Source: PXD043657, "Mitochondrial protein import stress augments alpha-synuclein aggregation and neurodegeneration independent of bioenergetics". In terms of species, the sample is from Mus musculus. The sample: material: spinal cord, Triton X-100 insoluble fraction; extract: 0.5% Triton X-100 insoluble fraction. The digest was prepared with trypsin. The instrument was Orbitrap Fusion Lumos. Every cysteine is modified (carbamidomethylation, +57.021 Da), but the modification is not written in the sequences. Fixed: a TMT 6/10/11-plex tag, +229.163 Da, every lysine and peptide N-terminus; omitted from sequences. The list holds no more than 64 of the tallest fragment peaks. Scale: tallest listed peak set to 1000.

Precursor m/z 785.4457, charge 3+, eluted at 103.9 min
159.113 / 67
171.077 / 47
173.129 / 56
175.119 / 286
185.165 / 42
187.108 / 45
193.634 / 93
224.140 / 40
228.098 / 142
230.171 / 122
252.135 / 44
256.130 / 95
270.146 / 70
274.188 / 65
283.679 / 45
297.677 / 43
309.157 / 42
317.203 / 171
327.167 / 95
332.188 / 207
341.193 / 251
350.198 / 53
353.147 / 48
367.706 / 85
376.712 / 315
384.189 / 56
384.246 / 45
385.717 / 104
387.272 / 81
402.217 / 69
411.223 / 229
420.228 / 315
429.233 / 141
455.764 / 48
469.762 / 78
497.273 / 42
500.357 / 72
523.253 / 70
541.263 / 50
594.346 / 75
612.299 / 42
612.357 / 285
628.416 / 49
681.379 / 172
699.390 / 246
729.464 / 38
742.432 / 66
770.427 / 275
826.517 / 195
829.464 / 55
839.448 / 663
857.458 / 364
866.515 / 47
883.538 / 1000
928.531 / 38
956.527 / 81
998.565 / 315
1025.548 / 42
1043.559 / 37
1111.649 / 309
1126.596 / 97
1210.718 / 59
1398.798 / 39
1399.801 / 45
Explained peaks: 175.119 y(1) | 274.188 y(2) | 387.272 y(3) | 500.357 y(4) | 628.416 y(5) | 729.464 y(6) | 826.517 y(7) | 883.538 y(8) | 998.565 y(9) | 1111.649 y(10) | 1210.718 y(11) | 1398.798 y(13) | 317.203 b(1) | 612.357 b(4) | 699.390 b(5) | 770.427 b(6) | 857.458 b(7) | 956.527 b(8) | 1043.559 b(9) | 866.515 y(8)-NH3 | 594.346 b(4)-H2O | 681.379 b(5)-H2O | 839.448 b(7)-H2O | 1025.548 b(9)-H2O | 1126.596 b(10)-H2O | 742.432 a(6) | 829.464 a(7) | 928.531 a(8) | 159.113 int SV-CO | 187.108 int SV | 256.130 int GPT | 309.157 int PTQ-H2O | 327.167 int PTQ | 384.189 int GPTQ | 429.233 int TVID | 541.263 int PPTSAS | 230.171 tag ion | 1399.801 y(13) iso1
Putative peptide: SPPTSASVSTVIDGPTQILVR 99%
Modified residues: only the fixed ones | Theoretical neutral mass: 2353.3056 Da | Mass error: +4.1 ppm | Intensity explained: 70% | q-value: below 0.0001 | Source protein: Tenascin-R (Tnr, Q8BYI9) | Protein's organism: Mus musculus | Observed mass: 2353.315 Da